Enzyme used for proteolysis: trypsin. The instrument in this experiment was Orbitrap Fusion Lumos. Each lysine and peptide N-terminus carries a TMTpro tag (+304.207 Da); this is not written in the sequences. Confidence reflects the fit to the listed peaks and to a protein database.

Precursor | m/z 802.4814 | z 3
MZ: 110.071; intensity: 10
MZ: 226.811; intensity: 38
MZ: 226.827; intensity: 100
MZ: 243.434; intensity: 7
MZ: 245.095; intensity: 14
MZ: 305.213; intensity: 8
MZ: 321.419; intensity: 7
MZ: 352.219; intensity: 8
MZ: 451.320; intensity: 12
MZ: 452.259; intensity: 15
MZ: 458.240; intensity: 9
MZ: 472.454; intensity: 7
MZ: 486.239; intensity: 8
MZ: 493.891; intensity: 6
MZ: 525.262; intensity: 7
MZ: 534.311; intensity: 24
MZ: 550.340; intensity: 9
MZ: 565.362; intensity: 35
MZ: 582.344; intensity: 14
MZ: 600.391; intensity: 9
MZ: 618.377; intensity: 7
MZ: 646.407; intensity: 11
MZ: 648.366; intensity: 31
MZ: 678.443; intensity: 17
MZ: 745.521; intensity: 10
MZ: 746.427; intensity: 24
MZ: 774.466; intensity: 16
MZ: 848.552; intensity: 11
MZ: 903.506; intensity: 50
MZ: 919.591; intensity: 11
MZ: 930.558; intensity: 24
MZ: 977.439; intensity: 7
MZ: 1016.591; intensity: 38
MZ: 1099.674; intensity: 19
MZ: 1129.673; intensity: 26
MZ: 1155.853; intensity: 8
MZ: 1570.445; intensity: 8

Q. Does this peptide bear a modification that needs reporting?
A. Reportable modification: yes; oxidation on M11.

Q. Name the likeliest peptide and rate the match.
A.
1. IIDGAELLIPM[+15.9949]AGLINK | 99%

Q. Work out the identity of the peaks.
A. 903.506 [b6] | 1016.591 [b7] | 565.362 [y2] | 1129.673 [b8] | 1099.674 [y8-CH4SO] | 678.443 [y3] | 774.466 [b5] | 582.344 [y8^2+] | 451.320 [y1] | 848.552 [y5] | 919.591 [y6] | 646.407 [b3] | 550.340 [y8-CH4SO^2+] | 305.213 [intact tag] | 486.239 [internal PM[+15.9949]AGL]

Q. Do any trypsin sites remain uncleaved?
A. No site was missed.

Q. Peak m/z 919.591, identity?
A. Ion: y6. m/z: 919.591. Corresponds to the last 6 residues (AGLINK), charge 1+.

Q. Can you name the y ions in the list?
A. y1, y2, y3, y5, y6 and y8.